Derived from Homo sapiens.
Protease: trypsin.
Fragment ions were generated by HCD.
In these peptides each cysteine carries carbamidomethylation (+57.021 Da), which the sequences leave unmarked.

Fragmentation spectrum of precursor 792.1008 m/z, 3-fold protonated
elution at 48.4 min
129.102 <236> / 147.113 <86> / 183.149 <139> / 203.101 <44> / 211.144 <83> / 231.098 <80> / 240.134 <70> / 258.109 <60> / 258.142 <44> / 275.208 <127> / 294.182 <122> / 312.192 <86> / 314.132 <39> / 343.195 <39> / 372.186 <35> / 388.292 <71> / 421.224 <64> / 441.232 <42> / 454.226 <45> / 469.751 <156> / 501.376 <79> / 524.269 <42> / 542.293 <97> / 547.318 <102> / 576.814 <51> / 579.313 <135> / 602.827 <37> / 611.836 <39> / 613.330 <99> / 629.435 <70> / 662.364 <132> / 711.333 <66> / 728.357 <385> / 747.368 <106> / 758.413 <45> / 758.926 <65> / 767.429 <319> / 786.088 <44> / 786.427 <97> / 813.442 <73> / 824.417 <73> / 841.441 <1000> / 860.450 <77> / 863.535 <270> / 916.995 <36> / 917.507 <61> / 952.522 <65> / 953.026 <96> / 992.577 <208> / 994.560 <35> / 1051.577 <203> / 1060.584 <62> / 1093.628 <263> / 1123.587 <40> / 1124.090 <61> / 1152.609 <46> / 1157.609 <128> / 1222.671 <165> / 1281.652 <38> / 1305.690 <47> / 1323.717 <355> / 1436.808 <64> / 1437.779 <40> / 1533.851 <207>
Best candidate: KENVAADIPITETEAYQLLKK
Est. probability: 99%
Modified residues: none
Precursor mass error: +0.6 ppm
Share of listed intensity explained: 84%
Source protein: Centrosomal protein kizuna (KIZ, Q2M2Z5)
Protein positions: 549-569
Taxon: Homo sapiens
Neutral mass: 2373.281 Da
Residues the ladder does not order: K1-E2, A15-Y16
Explained peaks: 129.102 -> y1-H2O; 147.113 -> y1; 183.149 -> int(IP-CO); 203.101 -> int(TE-CO); 211.144 -> int(IP); 231.098 -> int(TE); 240.134 -> b2-H2O; 258.109 -> int(AAD); 258.142 -> b2; 275.208 -> y2; 294.182 -> int(PIT-H2O); 312.192 -> int(PIT); 372.186 -> b3; 388.292 -> y3; 421.224 -> b8++; 441.232 -> int(PITE); 454.226 -> b4-NH3; 469.751 -> b9++; 501.376 -> y4; 542.293 -> b5; 547.318 -> y9++; 576.814 -> b11++; 602.827 -> y10-H2O++; 611.836 -> y10++; 613.330 -> b6; 629.435 -> y5; 662.364 -> y11++; 711.333 -> b7-NH3; 728.357 -> b7; 767.429 -> y13++; 786.427 -> precursor-NH3+++; 813.442 -> a8; 824.417 -> b8-NH3; 841.441 -> b8; 863.535 -> y7; 916.995 -> y16++; 952.522 -> y17++; 953.026 -> y17++ isotope; 992.577 -> y8; 1051.577 -> b10; 1093.628 -> y9; 1222.671 -> y10; 1323.717 -> y11; 1436.808 -> y12; 1533.851 -> y13